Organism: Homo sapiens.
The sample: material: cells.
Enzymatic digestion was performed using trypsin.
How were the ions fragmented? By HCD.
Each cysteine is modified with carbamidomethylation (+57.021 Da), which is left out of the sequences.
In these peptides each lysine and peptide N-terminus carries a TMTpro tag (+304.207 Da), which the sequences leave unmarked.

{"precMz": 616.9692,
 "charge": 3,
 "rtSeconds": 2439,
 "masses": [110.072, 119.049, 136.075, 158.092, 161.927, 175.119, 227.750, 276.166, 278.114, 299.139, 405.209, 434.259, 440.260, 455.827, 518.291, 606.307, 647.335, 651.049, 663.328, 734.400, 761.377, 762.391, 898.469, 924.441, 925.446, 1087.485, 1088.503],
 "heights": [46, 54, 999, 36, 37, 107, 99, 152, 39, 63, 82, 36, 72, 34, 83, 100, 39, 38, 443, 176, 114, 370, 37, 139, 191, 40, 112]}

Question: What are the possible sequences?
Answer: EGDGVYYNELETR (confidence 99%)

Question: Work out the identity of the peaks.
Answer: 136.075 -> imm. Y | 158.092 -> y1-NH3 | 175.119 -> y1 | 276.166 -> y2 | 278.114 -> internal YN | 405.209 -> y3 | 434.259 -> b1 | 518.291 -> y4 | 606.307 -> b3 | 647.335 -> y5 | 663.328 -> b4 | 734.400 -> a5 | 761.377 -> y6 | 762.391 -> b5 | 924.441 -> y7 | 925.446 -> b6 | 1087.485 -> y8 | 1088.503 -> b7

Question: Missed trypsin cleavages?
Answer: No missed cleavages.

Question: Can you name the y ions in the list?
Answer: y1, y2, y3, y4, y5, y6, y7 and y8.

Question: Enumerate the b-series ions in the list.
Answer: b1, b3, b4, b5, b6 and b7.

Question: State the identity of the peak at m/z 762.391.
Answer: Assignment for m/z 762.391: b5, i.e. the first 5 residues (EGDGV), charge 1+.